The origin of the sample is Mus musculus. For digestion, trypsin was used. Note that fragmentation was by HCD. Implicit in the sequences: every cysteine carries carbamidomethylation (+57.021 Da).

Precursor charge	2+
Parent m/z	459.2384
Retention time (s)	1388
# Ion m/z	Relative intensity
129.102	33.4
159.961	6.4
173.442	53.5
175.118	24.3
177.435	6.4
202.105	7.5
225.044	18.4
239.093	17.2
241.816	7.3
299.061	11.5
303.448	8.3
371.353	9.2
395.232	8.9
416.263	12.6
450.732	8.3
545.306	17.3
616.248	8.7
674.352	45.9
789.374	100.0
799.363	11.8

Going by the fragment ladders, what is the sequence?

The precursor m/z of 459.2384 at charge 2+ translates to a neutral mass of 916.462 Da.

y ladder, read from the C-terminal end, beginning with water plus a proton (19.018):
y1 175.118: +156.100 = R
y3 416.263: +241.145 = possibly L/I + Q (order not shown)
y4 545.306: +129.043 = E
y5 674.352: +129.046 = E
y6 789.374: +115.022 = D
How far from the last y ion to MH+? 128.10 = K

Reading, N- to C-terminus: KDEE(241.145 Da)R (unresolved stretches are given as masses).

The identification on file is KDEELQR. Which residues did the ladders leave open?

241.145 Da is LQ, whose residues add up to 241.143.
Calculated mass 916.461 Da; observed 916.462 Da.

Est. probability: 99%
Ions assigned: 175.118 y1 | 416.263 y3 | 450.732 p-17^2 | 545.306 y4 | 674.352 y5 | 789.374 y6